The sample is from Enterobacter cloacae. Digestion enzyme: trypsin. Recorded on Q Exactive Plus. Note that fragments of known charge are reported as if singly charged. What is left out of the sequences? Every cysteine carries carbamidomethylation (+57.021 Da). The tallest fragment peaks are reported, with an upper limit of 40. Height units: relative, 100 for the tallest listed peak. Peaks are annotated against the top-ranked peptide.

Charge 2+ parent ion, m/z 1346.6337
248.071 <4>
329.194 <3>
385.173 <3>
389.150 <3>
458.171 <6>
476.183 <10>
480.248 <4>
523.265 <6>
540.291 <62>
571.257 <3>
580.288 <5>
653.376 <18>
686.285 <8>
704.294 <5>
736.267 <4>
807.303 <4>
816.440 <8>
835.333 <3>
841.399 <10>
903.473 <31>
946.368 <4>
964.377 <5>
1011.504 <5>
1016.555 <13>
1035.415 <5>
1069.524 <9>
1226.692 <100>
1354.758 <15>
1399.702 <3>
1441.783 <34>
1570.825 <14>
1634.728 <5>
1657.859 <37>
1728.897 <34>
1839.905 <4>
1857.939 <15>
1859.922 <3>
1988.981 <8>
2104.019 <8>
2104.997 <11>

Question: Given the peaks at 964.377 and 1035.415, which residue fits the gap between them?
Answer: The spacing of 71.038 matches alanine (A), whose residue mass is 71.037.

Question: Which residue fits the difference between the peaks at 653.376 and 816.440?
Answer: Delta = 163.064; match: tyrosine (Y) (residue mass 163.063).

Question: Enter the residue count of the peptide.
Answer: Peptide length = 24 residues.

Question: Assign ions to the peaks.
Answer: y3 +GPR 329.19, y5 +PN 540.29, y6 +L 653.38, y7 +Y 816.44, y8 +S 903.47, y9 +L 1016.56, y11 +PI 1226.69, y12 +Q 1354.76, y13 +S 1441.78, y14 +E 1570.83, y15 +S 1657.86, y16 +A 1728.90, y17 +E 1857.94, y18 +M 1988.98, y19 +D 2104.02, b4 476.18, b6 +ID 704.29, b7 +M 835.33, b8 +E 964.38, b9 +A 1035.42, y5-NH3 523.27, b4-H2O 458.17, b5-H2O 571.26, b6-H2O 686.29, b8-H2O 946.37, int. SC 248.07, int. CID 389.15

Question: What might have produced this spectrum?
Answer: EVSCIDMEASESQPILSYLPNGPR (confidence 0.99)

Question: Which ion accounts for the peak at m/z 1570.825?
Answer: The m/z 1570.825 peak is y14, meaning the last 14 residues (ESQPILSYLPNGPR), charge 1+.

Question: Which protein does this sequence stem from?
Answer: Immunity MXAN-0049 protein domain-containing protein (HWQ14_21720, A0A7H8UJQ1), residues 110 to 133.

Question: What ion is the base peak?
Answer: The signal at m/z 1226.692 corresponds to y11, namely the last 11 residues (PILSYLPNGPR), charge 1+.

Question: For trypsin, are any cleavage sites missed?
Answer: None present.